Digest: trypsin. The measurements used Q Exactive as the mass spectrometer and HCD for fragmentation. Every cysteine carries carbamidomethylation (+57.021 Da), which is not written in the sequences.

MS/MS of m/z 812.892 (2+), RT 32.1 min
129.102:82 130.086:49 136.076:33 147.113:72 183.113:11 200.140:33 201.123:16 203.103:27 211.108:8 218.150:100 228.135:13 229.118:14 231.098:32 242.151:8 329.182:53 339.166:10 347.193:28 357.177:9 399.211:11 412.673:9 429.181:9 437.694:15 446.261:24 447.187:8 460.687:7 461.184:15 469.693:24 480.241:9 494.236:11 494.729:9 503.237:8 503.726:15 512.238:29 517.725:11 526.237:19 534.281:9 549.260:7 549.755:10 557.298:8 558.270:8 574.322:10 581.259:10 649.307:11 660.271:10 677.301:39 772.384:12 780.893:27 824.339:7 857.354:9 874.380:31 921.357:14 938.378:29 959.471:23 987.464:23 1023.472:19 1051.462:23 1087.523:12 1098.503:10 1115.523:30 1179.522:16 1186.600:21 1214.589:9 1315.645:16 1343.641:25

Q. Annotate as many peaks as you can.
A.
| m/z | ion |
|---|---|
| 147.113 | y1 +K |
| 218.150 | y2 +A |
| 347.193 | y3 +E |
| 446.261 | y4 +V |
| 574.322 | y5 +Q |
| 399.211 | b3 +QNR |
| 677.301 | b5 +YD |
| 824.339 | b6 +M[+15.9949] |
| 412.673 | b6 2+ |
| 938.378 | b7 +N |
| 469.693 | b7 2+ |
| 1051.462 | b8 +I |
| 526.237 | b8 2+ |
| 1179.522 | b9 +Q |
| 129.102 | y1-H2O |
| 130.086 | y1-NH3 |
| 200.140 | y2-H2O |
| 201.123 | y2-NH3 |
| 329.182 | y3-H2O |
| 557.298 | y5-NH3 |
| 660.271 | b5-NH3 |
| 874.380 | b7-CH4SO |
| 921.357 | b7-NH3 |
| 460.687 | b7-H2O 2+ |
| 461.184 | b7-NH3 2+ |
| 987.464 | b8-CH4SO |
| 517.725 | b8-NH3 2+ |
| 1115.523 | b9-CH4SO |
| 581.259 | b9-H2O 2+ |
| 1214.589 | b10-CH4SO |
| 1343.641 | b11-CH4SO |
| 649.307 | a5 |
| 1023.472 | a8 |
| 780.893 | precursor-CH4SO 2+ |
| 211.108 | internal VE-H2O |
| 228.135 | internal NI |
| 229.118 | internal VE |
| 242.151 | internal IQ |
| 339.166 | internal QVE-H2O |
| 357.177 | internal QVE |
| 136.076 | immonium Y |

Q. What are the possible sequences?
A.
#1 QNRYDM[+15.9949]NIQVEAK (firm)

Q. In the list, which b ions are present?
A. b3, b5, b6, b7, b8 and b9.

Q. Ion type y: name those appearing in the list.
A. y1, y2, y3, y4 and y5.

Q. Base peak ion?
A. m/z 218.150 = y2; the last 2 residues (AK), charge 1+.